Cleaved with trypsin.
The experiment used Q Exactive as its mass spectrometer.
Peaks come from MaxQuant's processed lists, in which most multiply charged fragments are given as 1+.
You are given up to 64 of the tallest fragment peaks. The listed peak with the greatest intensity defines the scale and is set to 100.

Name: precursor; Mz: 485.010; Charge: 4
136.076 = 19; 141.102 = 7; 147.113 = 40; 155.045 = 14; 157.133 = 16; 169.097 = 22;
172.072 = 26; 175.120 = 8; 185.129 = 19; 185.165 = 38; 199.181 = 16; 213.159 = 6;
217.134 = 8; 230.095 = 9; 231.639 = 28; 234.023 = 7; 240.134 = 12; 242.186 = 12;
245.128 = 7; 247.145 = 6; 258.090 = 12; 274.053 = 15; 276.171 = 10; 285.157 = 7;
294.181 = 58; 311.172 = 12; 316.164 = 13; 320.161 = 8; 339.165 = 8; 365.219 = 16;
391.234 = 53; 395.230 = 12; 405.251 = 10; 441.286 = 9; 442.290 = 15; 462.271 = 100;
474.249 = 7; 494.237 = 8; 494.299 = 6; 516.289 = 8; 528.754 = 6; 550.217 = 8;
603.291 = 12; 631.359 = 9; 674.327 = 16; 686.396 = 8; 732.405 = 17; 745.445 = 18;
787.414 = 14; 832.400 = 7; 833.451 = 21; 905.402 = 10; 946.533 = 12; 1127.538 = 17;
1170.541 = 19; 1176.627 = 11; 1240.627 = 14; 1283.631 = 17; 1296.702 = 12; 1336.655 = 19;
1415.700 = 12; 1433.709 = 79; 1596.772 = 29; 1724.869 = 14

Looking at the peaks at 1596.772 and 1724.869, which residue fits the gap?
That is a gap of 128.097, so it matches lysine (K) (residue mass 128.095).

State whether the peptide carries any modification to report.
Yes; carbamidomethylation on C6.

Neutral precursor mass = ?
The calculation (m/z − 1.00728) × 4 returns 1936.011 Da.

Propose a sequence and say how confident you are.
VIKYPC[Carbamidomethyl]TELTTHVTFK (99%)

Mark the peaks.
y12 at 1433.709, y2 at 294.181, y1 at 147.113, a2 at 185.165, y13 at 1596.772, y7 at 833.451, y11 at 1336.655, imm Y at 136.076, y6 at 732.405, y14 at 1724.869, y12-H2O at 1415.700, y3 at 395.230, y8 at 946.533, y10 at 1176.627, int IKY at 405.251, y2-H2O at 276.171, y5 at 631.359, b2 at 213.159, y4 at 494.299

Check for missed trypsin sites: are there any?
Yes, 1: after K3.

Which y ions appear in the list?
y1, y2, y3, y4, y5, y6, y7, y8, y10, y11, y12, y13 and y14.